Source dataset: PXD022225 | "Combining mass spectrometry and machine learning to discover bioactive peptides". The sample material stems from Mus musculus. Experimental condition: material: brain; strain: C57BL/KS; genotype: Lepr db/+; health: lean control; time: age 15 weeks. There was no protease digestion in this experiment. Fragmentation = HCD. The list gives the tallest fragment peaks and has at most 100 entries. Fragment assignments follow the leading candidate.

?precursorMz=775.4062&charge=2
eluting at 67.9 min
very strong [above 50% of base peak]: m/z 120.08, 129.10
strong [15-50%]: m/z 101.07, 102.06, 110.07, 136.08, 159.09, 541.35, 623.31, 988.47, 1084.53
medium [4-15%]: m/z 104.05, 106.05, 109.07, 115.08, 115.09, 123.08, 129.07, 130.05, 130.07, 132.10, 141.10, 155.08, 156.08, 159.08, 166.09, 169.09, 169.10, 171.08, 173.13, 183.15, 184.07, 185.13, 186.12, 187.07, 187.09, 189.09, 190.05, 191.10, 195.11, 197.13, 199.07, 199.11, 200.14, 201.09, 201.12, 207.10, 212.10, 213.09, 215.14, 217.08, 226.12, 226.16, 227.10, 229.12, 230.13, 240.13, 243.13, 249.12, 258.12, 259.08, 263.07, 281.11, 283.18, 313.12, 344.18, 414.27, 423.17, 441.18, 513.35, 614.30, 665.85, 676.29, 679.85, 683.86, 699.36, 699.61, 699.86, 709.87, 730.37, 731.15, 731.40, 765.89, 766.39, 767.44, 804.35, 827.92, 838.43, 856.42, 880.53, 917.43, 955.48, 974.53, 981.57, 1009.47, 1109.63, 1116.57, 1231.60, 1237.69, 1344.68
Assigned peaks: 166.09 y1 +F, 313.12 y2 +M(+15.99), 441.18 y3 +Q, 1009.47 y8, 541.35 b5, 767.44 b7 +PE, 880.53 b8 +L, 981.57 b9 +T, 1109.63 b10 +Q, 1237.69 b11 +Q, 249.12 y2-CH4SO, 423.17 y3-H2O, 683.86 b12-H2O²⁺, 513.35 a5, 101.07 imm(Q), 102.06 imm(E), 104.05 imm(M), 120.08 imm(F)
Matches:
1) RALTVPELTQQM(+15.99)F (confidence 99%)
Modifications: oxidation on M12; Matched intensity: 24%; Cleavages seen: 7 of 12; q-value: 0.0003; Order not shown by the fragments: R1-V5, P6-E7